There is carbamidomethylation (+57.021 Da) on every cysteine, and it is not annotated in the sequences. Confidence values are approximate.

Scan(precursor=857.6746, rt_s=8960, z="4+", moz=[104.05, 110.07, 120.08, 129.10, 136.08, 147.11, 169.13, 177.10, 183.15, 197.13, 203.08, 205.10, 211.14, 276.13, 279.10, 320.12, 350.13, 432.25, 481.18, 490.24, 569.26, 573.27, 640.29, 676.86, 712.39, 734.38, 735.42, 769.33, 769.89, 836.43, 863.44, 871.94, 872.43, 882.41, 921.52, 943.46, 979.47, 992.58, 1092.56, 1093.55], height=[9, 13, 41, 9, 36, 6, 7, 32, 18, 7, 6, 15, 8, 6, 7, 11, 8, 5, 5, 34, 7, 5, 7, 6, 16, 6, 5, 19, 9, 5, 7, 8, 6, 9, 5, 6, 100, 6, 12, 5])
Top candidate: GFDPVSTVLHELTFQAMAYDLLPIENDTYK (confidence 0.90)
Matched intensity: 85%
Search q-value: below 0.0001
Protein: Syntaxin-binding protein 3 (Stxbp3, Q60770)
Location: 241-270
Organism: Mus musculus
Precursor neutral mass: 3426.669 Da
Peak annotations: [(104.05, "M immonium"), (110.07, "H immonium"), (120.08, "F immonium"), (129.10, "y1-H2O"), (136.08, "Y immonium"), (147.11, "y1"), (169.13, "internal PV-CO"), (177.10, "a2"), (183.15, "internal LP-CO"), (197.13, "internal PV"), (203.08, "internal AM"), (205.10, "b2"), (211.14, "internal LP"), (276.13, "internal FQ"), (279.10, "internal YD"), (320.12, "b3"), (350.13, "internal AYD"), (481.18, "internal MAYD"), (490.24, "y8(2+)"), (569.26, "internal PIEND"), (640.29, "y5"), (769.33, "y6"), (836.43, "b15(2+)"), (863.44, "b16-NH3(2+)"), (871.94, "b16(2+)"), (882.41, "y7"), (979.47, "y8"), (1092.56, "y9")]

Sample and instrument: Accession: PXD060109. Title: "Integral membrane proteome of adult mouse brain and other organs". The analysed material came from Mus musculus. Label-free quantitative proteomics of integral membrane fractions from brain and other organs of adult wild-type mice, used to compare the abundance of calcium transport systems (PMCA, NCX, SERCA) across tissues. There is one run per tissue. Experimental condition: genotype: wild type; material: lung; extract: integral membrane fraction (carbonate-extracted); time: adult. Digestion: trypsin.